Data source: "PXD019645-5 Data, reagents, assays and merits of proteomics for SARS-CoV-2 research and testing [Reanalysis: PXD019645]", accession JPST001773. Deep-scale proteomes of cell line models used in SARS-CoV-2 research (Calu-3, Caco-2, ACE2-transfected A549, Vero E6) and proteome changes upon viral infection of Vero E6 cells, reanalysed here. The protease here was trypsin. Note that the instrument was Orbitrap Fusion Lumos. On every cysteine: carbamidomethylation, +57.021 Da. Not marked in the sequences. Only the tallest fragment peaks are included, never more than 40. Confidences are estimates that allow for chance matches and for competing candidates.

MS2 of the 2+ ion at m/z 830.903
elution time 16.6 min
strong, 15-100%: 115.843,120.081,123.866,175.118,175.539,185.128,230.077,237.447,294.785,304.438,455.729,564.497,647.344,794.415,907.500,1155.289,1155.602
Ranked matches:
- DNFETFLFATVSNR | 0.90
Elemental formula: C75H109N19O24; Theoretical neutral mass: 1659.7893 Da; Backbone bonds with an ion: 6 of 13; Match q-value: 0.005; Observed mass: 1659.791 Da
Peak annotations:
794.415 → y7
230.077 → b2
647.344 → y6
1155.602 → y10
907.500 → y8
120.081 → immonium F
175.118 → y1